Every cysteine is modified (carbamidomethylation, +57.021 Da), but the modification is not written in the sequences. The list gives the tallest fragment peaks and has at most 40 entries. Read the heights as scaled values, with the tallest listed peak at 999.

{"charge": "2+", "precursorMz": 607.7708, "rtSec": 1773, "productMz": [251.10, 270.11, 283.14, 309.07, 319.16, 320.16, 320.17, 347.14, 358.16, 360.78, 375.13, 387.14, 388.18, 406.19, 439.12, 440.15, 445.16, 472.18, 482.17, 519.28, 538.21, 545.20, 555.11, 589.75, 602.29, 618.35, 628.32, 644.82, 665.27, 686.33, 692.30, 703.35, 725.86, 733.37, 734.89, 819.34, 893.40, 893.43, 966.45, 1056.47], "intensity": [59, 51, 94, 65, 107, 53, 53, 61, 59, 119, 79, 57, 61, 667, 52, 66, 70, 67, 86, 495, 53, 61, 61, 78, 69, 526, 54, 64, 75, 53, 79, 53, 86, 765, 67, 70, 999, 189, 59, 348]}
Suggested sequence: GTYCDVISGDK (confident)
Error: -1.2 ppm
Explained intensity: 65%
Bonds covered: 7 of 10
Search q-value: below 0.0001
Residues the ladder does not order: G1-T2, G9-K11
Annotated peaks: y3 = 319.16; y4-H2O = 388.18; y4 = 406.19; b4 = 482.17; y5 = 519.28; y6 = 618.35; y7 = 733.37; y8 = 893.40; y9 = 1056.47

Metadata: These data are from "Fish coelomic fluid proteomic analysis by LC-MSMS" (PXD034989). Peptides were produced with trypsin as the protease. Instrument: timsTOF Pro.